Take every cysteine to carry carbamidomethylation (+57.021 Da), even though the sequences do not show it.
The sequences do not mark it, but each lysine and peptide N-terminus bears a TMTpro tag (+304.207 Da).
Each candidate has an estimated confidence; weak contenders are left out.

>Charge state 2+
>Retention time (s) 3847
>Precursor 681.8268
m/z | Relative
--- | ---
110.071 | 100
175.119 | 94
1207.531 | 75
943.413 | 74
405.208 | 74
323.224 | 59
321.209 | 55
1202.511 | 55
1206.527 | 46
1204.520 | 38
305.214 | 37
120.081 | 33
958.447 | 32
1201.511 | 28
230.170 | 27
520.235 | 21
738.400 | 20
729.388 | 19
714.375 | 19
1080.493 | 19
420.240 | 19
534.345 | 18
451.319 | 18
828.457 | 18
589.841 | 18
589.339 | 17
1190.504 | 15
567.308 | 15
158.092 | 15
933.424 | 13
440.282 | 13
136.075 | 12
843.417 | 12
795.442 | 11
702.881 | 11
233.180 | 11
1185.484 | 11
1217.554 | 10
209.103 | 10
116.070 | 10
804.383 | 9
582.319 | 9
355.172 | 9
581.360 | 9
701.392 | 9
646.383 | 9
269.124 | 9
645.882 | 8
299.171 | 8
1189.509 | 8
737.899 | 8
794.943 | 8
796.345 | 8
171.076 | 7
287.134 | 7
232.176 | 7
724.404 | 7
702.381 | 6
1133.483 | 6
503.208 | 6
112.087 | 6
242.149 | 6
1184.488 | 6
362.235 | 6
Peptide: DFFEDTER (very strong)
Formula: C54[13C]7H88N12[15N]2O21; Calculated monoisotopic mass: 1361.6424 Da; Intensity explained: 34%; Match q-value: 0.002; From protein: Histidine-rich glycoprotein (HRG, P04196); Residues: 146-153; Precursor neutral mass: 1361.639 Da; Peptide ends: one end was not made by the enzyme
What each peak is:
112.087 → immonium R-NH3
120.081 → immonium F
158.092 → y1-NH3
175.119 → y1
287.134 → y2-NH3
305.214 → intact tag
405.208 → y3
420.240 → b1
503.208 → y4-NH3
520.235 → y4
567.308 → b2
714.375 → b3
796.345 → y6
843.417 → b4
943.413 → y7
958.447 → b5

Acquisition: Species sampled: Homo sapiens. The proteins underwent trypsin digestion. Instrument and fragmentation method: Orbitrap Exploris 480, HCD.